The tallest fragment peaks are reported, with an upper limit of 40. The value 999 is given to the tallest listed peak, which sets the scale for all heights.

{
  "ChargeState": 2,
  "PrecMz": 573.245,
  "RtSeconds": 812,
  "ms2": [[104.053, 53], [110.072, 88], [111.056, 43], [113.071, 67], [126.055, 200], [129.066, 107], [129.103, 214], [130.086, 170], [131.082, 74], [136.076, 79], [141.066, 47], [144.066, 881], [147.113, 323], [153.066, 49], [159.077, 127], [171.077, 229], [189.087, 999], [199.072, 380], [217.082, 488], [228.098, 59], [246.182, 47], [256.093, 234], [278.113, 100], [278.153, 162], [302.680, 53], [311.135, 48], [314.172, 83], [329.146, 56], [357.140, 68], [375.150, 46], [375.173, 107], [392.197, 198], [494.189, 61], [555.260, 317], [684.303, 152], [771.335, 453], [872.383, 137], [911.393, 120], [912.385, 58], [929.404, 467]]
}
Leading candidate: DTGTSEYNMK (very high, 99%)
Monoisotopic mass: 1144.4707 Da
Explained intensity: 74%
Measured neutral mass: 1144.475 Da
Order not fixed by the main ion series: D1-T2
Identified fragments:
- a2, 189.087
- b2, 217.082
- y8, 929.404
- y6, 771.335
- b2-H2O, 199.072
- y1, 147.113
- y4, 555.260
- b3-H2O, 256.093
- y1-H2O, 129.103
- y3, 392.197
- y1-NH3, 130.086
- y2, 278.153
- y5, 684.303
- y7, 872.383
- int TG, 159.077
- y8-H2O, 911.393
- y3-NH3, 375.173
- int YN, 278.113
- immonium Y, 136.076
- int TG-CO, 131.082
- b4-H2O, 357.140
- int SEYN, 494.189
- y8-NH3, 912.385
- immonium M, 104.053
- int TG-H2O, 141.066
- b4, 375.150

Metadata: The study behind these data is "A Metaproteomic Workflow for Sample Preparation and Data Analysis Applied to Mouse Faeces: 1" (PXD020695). Recorded for this sample: organism: mouse gut metagenome; material: faeces. The protease here was trypsin. The peptide ions were fragmented by HCD; the mass spectrometer was Q Exactive HF.